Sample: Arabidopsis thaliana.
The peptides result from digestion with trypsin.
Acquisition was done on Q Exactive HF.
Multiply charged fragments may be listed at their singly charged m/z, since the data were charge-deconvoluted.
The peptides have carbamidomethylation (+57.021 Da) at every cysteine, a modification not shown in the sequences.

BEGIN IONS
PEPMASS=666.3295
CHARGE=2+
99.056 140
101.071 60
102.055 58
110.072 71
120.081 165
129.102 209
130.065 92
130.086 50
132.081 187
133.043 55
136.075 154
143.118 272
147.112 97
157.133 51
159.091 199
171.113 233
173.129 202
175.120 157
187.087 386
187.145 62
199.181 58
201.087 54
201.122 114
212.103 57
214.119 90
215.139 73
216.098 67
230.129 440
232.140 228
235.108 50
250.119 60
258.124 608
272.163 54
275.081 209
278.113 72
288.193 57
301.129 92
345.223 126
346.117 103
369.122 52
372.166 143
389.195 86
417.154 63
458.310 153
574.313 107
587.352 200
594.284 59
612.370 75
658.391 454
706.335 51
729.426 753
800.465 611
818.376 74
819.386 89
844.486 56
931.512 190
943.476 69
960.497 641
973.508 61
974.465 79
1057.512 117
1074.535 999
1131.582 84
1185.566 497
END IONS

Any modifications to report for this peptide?
Modifications to report: none.

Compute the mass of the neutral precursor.
Multiplying (m/z − 1.00728) by 2 gives a neutral mass of 1330.644 Da.

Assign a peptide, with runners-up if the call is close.
AWNCAAAELLGR
Assignment confidence: very high, 99%
Other contenders: none found

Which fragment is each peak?
ion	m/z
immonium E	102.055
immonium C(cam)	133.043
internal-LG-CO	143.118
immonium W	159.091
internal-LG	171.113
y(1)	175.120
internal-AE	201.087
internal-AAA	214.119
a(2)	230.129
y(2)	232.140
b(2)	258.124
internal-NC	275.081
internal-WN	301.129
y(3)	345.223
internal-NCA	346.117
b(3)	372.166
internal-NCAA	417.154
y(4)	458.310
y(5)	587.352
y(6)	658.391
y(7)	729.426
y(8)	800.465
y(9)-NH3	943.476
y(9)	960.497
y(10)-NH3	1057.512
y(10)	1074.535

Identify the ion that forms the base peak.
The peak at m/z 1074.535 is the ion y(10), which here means the last 10 residues (NCAAAELLGR), charge 1+.